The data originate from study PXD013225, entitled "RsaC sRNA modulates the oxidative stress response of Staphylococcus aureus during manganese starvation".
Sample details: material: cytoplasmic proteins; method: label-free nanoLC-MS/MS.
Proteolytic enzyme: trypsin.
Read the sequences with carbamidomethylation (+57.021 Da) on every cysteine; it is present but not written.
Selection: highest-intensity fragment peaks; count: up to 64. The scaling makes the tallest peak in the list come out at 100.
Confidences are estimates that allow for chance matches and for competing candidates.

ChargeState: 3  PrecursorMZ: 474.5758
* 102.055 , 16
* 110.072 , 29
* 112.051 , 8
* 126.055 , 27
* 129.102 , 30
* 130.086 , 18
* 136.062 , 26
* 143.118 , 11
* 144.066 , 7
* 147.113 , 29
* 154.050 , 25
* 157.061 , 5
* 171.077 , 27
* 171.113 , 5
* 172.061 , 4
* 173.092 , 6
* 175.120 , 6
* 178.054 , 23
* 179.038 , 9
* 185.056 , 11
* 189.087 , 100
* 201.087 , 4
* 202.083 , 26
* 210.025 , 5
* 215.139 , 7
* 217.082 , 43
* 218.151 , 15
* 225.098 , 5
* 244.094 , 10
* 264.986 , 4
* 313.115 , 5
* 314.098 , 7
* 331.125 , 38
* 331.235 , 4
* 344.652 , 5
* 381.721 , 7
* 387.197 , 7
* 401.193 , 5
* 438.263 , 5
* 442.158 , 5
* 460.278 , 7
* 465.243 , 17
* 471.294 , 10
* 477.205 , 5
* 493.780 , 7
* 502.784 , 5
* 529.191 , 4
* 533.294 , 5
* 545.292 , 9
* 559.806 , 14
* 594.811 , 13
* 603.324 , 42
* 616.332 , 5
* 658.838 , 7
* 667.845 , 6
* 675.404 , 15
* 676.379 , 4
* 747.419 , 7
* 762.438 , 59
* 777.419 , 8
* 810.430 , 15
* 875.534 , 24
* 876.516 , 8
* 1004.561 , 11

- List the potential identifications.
  SESNEISSKEIAK (0.99)

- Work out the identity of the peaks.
  imm E (102.055) | y1-H2O (129.102) | y1-NH3 (130.086) | y1 (147.113) | a2 (189.087) | int. SN (202.083) | b2 (217.082) | y2 (218.151) | int. NE (244.094) | int. ESN-H2O (313.115) | int. ESN (331.125) | y3 (331.235) | y7++ (381.721) | y8++ (438.263) | y4 (460.278) | y9-H2O++ (493.780) | y9++ (502.784) | b5-H2O (529.191) | y10++ (559.806) | y11-NH3++ (594.811) | y11++ (603.324) | y12-H2O++ (658.838) | y12++ (667.845) | y6 (675.404) | y7 (762.438) | y9 (1004.561)